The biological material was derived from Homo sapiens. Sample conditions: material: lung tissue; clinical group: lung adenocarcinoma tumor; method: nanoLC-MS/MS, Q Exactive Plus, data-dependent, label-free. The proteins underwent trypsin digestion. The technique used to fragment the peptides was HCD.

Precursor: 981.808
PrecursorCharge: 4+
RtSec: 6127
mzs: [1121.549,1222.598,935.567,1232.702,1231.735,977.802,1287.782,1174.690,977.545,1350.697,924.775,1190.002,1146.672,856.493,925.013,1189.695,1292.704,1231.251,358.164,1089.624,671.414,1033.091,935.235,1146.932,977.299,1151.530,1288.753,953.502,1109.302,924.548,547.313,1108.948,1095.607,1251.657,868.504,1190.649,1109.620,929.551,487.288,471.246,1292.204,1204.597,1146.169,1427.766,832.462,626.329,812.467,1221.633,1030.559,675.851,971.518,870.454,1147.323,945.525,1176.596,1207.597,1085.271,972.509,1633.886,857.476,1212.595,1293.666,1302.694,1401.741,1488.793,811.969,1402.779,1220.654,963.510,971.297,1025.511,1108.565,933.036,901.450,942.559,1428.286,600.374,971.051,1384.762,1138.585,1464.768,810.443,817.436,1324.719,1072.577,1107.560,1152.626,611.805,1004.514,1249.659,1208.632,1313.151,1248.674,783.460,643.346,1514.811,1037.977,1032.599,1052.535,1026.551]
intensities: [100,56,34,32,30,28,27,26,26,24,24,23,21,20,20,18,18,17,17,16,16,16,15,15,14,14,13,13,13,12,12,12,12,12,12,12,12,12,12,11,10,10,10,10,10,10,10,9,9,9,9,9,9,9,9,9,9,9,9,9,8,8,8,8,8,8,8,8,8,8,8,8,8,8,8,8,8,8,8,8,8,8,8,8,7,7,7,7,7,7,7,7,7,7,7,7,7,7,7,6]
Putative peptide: TKKELASALKSALSGHLETVILGLLKTPAQYDASELK
Confidence: 0.99
Other possibilities: none found
Modified residues: none; Molecular formula: C176H299N45O55; Share of listed intensity explained: 49%; Measured neutral mass: 3923.203 Da; Order not fixed by the main ion series: T1-E4, S7-A8, S11-L13, G15-H16, T19-V20, P28-D32, A33-K37
Explained peaks:
b4 487.288
y5 547.313
b5 600.374
y11++ 611.805
b6 671.414
y12++ 675.851
b23+++ 783.460
b16++ 811.969
b8-NH3 812.467
y15++ 817.436
b17++ 868.504
b9-H2O 924.548
b18++ 933.036
b27+++ 935.235
b27+++ 13C 935.567
b9 942.559
y18-H2O++ 971.051
precursor-H2O++++ 977.299
precursor-NH3++++ 977.545
precursor-NH3++++ 13C 977.802
y29+++ 1032.599
b20++ 1033.091
y31+++ 1085.271
b21++ 1089.624
y32+++ 1108.948
y10 1121.549
b22++ 1146.169
b22++ 13C 1146.672
b23++ 1174.690
y11-H2O 1204.597
y11 1222.598
y23++ 1248.674
b25++ 1287.782
y24++ 1292.204
y24++ 13C 1292.704
y12 1350.697
y27++ 1427.766
y15 1633.886